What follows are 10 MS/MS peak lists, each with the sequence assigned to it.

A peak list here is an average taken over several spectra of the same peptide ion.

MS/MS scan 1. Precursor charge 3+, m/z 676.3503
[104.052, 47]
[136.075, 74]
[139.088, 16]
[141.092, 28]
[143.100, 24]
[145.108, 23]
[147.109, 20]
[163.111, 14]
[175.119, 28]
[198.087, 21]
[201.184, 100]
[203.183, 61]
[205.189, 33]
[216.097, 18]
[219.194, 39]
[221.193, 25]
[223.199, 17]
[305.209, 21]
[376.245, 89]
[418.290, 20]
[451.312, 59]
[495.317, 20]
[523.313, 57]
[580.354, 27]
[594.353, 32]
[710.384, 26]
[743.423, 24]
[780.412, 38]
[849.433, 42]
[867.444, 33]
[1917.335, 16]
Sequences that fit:
1. [+304.2054]-AFADASMNTAYEK[+304.2054], secure
Species: Arabidopsis thaliana
Annotated peaks: 104.05 (imm. M) | 136.08 (imm. Y) | 198.09 (internal NT-H2O) | 216.10 (internal NT) | 305.21 (intact tag) | 376.25 (b1) | 451.31 (y1) | 495.32 (a2) | 523.31 (b2) | 580.35 (y2) | 594.35 (b3) | 743.42 (y3) | 780.41 (b5) | 849.43 (b6-H2O) | 867.44 (b6)

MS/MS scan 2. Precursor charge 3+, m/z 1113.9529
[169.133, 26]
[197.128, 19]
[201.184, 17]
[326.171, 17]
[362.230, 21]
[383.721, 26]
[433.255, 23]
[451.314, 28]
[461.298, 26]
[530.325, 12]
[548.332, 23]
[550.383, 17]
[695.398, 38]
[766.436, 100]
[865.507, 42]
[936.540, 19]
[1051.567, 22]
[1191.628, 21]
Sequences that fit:
1. [+304.2054]-GVSFAVADASILGAPVESMTLNQQVVK[+304.2054], probable
Species: Arabidopsis thaliana
Annotated peaks: 169.13 (internal PV-CO) | 197.13 (internal PV) | 326.17 (internal PVE) | 362.23 (b1) | 451.31 (y1) | 461.30 (b2) | 530.33 (b3-H2O) | 548.33 (b3) | 550.38 (y2) | 695.40 (b4) | 766.44 (b5) | 865.51 (b6) | 936.54 (b7) | 1051.57 (b8) | 1191.63 (b10-H2O)

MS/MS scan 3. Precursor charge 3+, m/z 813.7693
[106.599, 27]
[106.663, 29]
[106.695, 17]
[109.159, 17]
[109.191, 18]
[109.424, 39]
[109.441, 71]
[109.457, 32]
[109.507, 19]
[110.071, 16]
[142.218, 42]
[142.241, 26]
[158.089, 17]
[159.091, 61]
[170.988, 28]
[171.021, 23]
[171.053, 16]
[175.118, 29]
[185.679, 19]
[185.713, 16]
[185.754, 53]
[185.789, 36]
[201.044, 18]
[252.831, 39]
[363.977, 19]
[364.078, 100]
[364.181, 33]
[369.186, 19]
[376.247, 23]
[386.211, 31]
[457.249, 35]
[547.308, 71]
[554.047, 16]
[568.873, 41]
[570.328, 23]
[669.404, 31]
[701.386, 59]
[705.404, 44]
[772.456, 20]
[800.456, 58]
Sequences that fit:
1. [+304.2054]-AGNPGVPTASEWIADVLAPGGR, probable
Species: Arabidopsis thaliana
Annotated peaks: 158.09 (y1-NH3) | 159.09 (imm. W) | 175.12 (y1) | 369.19 (y4-NH3) | 376.25 (b1) | 386.21 (y4) | 457.25 (y5) | 547.31 (b3) | 570.33 (y6) | 669.40 (y7) | 701.39 (b5) | 772.46 (a6) | 800.46 (b6)

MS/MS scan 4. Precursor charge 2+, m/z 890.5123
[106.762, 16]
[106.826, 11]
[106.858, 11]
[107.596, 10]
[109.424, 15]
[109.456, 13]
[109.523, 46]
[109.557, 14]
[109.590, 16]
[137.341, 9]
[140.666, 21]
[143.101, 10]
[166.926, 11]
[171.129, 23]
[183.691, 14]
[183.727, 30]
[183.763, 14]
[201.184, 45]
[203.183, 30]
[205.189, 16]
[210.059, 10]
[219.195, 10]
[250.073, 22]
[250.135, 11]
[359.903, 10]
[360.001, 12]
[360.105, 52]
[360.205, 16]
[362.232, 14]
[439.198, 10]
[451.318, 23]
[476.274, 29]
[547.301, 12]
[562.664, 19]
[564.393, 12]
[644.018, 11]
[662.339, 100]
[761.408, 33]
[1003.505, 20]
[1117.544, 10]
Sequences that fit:
1. [+304.2054]-GNADVQNNVLK[+304.2054], secure
Species: Arabidopsis thaliana
Annotated peaks: 362.23 (b1) | 451.32 (y1) | 476.27 (b2) | 547.30 (b3) | 564.39 (y2) | 662.34 (b4) | 761.41 (b5) | 1003.51 (b7) | 1117.54 (b8)

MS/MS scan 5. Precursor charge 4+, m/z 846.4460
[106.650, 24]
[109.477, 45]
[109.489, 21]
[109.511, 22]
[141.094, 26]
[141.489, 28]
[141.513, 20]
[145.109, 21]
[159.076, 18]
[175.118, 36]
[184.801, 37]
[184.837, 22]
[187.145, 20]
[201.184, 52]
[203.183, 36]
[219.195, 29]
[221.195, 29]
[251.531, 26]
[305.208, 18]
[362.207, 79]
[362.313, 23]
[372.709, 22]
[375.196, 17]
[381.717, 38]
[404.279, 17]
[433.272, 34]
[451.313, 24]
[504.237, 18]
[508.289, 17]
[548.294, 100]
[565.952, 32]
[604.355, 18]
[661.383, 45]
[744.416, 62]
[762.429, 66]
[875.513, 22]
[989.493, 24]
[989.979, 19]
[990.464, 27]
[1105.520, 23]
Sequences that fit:
1. [+304.2054]-QDITITGASTLPK[+304.2054]DEVDQMVQEAER, probable
Species: Arabidopsis thaliana
Annotated peaks: 175.12 (y1) | 305.21 (intact tag) | 375.20 (y3) | 433.27 (b1) | 504.24 (y4) | 548.29 (b2) | 661.38 (b3) | 744.42 (b4-H2O) | 762.43 (b4) | 875.51 (b5) | 989.49 (y14++) | 989.98 (y14++ isotope) | 990.46 (y8)

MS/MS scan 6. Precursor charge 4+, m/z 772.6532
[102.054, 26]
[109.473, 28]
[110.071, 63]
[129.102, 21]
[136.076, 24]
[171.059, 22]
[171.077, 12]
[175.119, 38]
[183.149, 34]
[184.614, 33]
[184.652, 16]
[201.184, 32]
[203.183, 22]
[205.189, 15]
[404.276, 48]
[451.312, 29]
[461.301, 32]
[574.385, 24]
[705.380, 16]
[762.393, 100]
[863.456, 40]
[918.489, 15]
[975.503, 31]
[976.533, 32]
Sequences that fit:
1. [+304.2054]-VGIC[+57.0215]ELPFHPISSEEIGGVGGTC[+57.0215]VIR, probable
Species: Arabidopsis thaliana
Annotated peaks: 102.05 (imm. E) | 110.07 (imm. H) | 175.12 (y1) | 404.28 (b1) | 461.30 (b2) | 574.39 (b3) | 705.38 (y6) | 762.39 (y7) | 863.46 (b5) | 918.49 (y9) | 975.50 (y10) | 976.53 (b6)

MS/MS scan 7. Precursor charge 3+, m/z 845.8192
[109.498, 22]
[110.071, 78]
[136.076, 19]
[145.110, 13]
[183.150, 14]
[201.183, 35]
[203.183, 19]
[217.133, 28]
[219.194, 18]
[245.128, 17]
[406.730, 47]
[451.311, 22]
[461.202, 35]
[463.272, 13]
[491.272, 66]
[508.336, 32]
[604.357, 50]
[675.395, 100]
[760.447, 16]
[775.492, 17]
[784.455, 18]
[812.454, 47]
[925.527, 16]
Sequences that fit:
1. [+304.2054]-ADLAHLPFTDYLVGPIGK[+304.2054], probable
Species: Arabidopsis thaliana
Annotated peaks: 110.07 (imm. H) | 136.08 (imm. Y) | 217.13 (internal PF-CO) | 245.13 (internal PF) | 406.73 (b5++) | 451.31 (y1) | 461.20 (internal PFTD) | 463.27 (b6++) | 491.27 (b2) | 508.34 (y2) | 604.36 (b3) | 675.40 (b4) | 775.49 (y5) | 784.46 (a5) | 812.45 (b5) | 925.53 (b6)

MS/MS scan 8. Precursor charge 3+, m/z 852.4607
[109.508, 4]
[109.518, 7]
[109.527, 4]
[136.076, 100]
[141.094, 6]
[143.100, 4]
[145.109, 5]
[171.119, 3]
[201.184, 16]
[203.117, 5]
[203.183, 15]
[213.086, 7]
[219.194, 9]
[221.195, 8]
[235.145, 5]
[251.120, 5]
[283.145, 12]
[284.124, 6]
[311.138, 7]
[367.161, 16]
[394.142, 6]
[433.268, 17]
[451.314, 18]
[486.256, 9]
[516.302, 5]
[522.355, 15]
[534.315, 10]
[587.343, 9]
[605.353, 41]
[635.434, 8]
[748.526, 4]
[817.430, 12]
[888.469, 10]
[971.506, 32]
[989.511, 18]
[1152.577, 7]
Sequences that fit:
1. [+304.2054]-QTAPDATYVYFMDLLAK[+304.2054], secure
Species: Arabidopsis thaliana
Annotated peaks: 136.08 (imm. Y) | 213.09 (internal PD) | 283.15 (internal YF-CO) | 284.12 (internal APD) | 311.14 (internal YF) | 394.14 (internal FMD) | 433.27 (b1) | 451.31 (y1) | 516.30 (b2-H2O) | 522.36 (y2) | 534.32 (b2) | 587.34 (b3-H2O) | 605.35 (b3) | 635.43 (y3) | 748.53 (y4) | 817.43 (b5) | 888.47 (b6) | 971.51 (b7-H2O) | 989.51 (b7) | 1152.58 (b8)

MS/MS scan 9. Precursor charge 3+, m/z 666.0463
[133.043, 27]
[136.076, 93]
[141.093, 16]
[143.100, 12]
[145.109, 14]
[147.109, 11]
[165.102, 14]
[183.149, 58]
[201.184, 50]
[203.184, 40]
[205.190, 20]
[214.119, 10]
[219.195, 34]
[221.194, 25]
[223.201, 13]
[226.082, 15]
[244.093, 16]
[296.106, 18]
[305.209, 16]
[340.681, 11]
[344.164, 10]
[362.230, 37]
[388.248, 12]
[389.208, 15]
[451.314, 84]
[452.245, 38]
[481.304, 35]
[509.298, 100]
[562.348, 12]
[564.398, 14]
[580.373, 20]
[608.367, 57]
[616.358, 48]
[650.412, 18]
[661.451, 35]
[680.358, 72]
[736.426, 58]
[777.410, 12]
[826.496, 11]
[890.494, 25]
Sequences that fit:
1. [+304.2054]-M[+15.9949]IDPIVN[+0.9840]ELAQK[+304.2054], probable
2. [+304.2054]-M[+15.9949]IDPIVNELAQ[+0.9840]K[+304.2054], outside chance
Too few site-determining ions to place the modification firmly.
Species: Arabidopsis thaliana
Annotated peaks, taking the likeliest candidate: 305.21 (intact tag) | 451.31 (y1) | 452.25 (b1) | 562.35 (y2-NH3) | 616.36 (b3-CH4SO) | 650.41 (y3) | 680.36 (b3) | 777.41 (b4) | 826.50 (b5-CH4SO) | 890.49 (b5)

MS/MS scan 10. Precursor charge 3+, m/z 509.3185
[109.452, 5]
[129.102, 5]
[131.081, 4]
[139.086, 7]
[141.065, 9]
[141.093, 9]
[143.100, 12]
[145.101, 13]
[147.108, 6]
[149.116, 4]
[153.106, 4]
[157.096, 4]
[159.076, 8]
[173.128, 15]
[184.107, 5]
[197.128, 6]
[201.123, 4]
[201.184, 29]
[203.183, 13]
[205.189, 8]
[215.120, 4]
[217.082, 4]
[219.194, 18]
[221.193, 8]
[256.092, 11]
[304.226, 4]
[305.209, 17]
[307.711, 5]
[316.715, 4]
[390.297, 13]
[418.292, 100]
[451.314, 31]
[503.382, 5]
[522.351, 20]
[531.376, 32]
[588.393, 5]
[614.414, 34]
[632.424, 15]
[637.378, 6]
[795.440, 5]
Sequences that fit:
1. [+304.2054]-IITVGTDAK[+304.2054], secure
Species: Arabidopsis thaliana
Annotated peaks: 129.10 (internal VG-CO) | 131.08 (internal GT-CO) | 141.07 (internal GT-H2O) | 157.10 (internal VG) | 159.08 (internal GT) | 173.13 (internal TV-CO) | 201.12 (internal TV) | 217.08 (internal TD) | 305.21 (intact tag) | 390.30 (a1) | 418.29 (b1) | 451.31 (y1) | 503.38 (a2) | 522.35 (y2) | 531.38 (b2) | 614.41 (b3-H2O) | 632.42 (b3) | 637.38 (y3) | 795.44 (y5)

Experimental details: Sample species: Arabidopsis thaliana. The experiment used HCD for fragmentation.